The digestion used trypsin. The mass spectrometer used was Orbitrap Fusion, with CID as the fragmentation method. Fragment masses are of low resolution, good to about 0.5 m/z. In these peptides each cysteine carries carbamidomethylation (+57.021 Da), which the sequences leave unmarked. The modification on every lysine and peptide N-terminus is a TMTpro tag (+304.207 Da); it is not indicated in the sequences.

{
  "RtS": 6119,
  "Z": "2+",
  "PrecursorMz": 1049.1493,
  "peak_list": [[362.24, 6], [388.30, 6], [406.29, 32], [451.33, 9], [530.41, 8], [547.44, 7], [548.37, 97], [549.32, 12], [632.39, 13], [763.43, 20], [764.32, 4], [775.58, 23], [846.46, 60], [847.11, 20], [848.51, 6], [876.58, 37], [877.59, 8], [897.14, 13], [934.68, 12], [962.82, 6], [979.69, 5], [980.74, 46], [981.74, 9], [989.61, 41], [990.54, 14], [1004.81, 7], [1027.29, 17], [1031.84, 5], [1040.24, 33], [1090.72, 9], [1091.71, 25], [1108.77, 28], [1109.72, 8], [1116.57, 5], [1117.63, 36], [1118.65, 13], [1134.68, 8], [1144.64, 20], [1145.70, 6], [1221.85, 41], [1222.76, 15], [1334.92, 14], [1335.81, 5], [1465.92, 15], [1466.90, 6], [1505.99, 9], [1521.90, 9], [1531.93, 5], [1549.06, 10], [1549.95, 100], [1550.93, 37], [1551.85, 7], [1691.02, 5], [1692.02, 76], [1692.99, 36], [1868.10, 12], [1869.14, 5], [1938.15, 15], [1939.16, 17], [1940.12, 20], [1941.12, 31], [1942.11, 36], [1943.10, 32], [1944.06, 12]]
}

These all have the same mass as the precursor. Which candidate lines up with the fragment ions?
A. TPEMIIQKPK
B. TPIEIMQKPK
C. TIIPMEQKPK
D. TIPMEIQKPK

TPEMIIQKPK, option A.

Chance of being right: 0.99
Peak identities:
406.29 b1
451.33 y1
530.41 y2-H2O
548.37 y2
549.32 y2 iso1
632.39 b3
763.43 b4
764.32 b4 iso1
775.58 b8++
846.46 y9++
848.51 a5
876.58 b5
877.59 b5 iso1
962.82 y3-H2O
980.74 y3
981.74 y3 iso1
989.61 b6
990.54 b6 iso1
1040.24 prec-H2O++
1090.72 y4-H2O
1091.71 y4-NH3
1108.77 y4
1109.72 y4 iso1
1117.63 b7
1118.65 b7 iso1
1221.85 y5
1222.76 y5 iso1
1334.92 y6
1335.81 y6 iso1
1465.92 y7
1466.90 y7 iso1
1531.93 b8-H2O
1549.95 b8
1550.93 b8 iso1
1692.02 y9
1692.99 y9 iso1